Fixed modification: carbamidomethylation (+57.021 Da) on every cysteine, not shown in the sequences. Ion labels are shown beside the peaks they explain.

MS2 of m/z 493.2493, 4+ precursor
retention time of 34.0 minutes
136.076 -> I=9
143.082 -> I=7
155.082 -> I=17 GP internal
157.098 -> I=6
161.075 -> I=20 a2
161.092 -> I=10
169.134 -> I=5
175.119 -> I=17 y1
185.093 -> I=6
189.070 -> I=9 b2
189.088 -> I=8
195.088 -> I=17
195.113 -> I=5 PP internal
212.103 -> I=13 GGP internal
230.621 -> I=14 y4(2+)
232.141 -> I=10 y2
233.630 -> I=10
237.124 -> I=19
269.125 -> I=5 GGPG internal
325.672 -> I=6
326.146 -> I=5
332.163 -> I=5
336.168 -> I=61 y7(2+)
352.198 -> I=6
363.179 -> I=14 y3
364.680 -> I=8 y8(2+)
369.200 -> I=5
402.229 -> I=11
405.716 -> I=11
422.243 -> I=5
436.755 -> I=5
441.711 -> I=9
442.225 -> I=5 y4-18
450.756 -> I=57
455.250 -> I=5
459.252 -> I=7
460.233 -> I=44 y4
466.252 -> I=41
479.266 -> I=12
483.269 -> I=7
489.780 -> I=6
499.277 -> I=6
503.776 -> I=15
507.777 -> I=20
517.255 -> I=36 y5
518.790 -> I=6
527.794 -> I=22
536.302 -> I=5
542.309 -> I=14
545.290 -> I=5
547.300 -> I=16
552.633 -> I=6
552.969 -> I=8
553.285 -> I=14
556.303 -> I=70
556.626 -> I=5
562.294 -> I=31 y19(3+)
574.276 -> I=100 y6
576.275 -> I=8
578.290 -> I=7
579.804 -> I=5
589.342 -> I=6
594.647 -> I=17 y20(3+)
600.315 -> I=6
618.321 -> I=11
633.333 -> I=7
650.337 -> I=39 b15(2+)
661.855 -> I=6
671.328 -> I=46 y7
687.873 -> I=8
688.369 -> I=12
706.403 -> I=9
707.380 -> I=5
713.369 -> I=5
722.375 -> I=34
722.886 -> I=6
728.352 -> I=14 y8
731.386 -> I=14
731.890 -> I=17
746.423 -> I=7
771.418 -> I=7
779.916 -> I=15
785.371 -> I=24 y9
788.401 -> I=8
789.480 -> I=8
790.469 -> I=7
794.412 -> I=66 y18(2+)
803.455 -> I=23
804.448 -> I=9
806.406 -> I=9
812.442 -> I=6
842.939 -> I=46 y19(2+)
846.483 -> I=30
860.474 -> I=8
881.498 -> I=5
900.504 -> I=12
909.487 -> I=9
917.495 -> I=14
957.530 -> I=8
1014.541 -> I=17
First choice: GMPPPLR[Methyl]GGPGGPGGPGGPMGR, almost certain
Formula: C84H136N28O23S2 | Calculated mass: 1968.9775 Da | Intensity explained: 43% | Bonds covered: 12 of 21 | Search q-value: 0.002 | From protein: RNA-binding protein EWS (EWSR1, Q01844) | Residues: 465-486 | Observed mass: 1968.968 Da | Order not shown by the fragments: G1-M2, P5-P13

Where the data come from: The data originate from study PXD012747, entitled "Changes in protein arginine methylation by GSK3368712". In terms of species, the sample is from Homo sapiens. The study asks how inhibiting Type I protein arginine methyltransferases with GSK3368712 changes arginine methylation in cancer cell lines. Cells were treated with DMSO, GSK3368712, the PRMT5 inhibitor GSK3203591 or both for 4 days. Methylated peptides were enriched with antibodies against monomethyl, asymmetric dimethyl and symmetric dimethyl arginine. The digesting enzyme was trypsin. The data were collected using HCD fragmentation.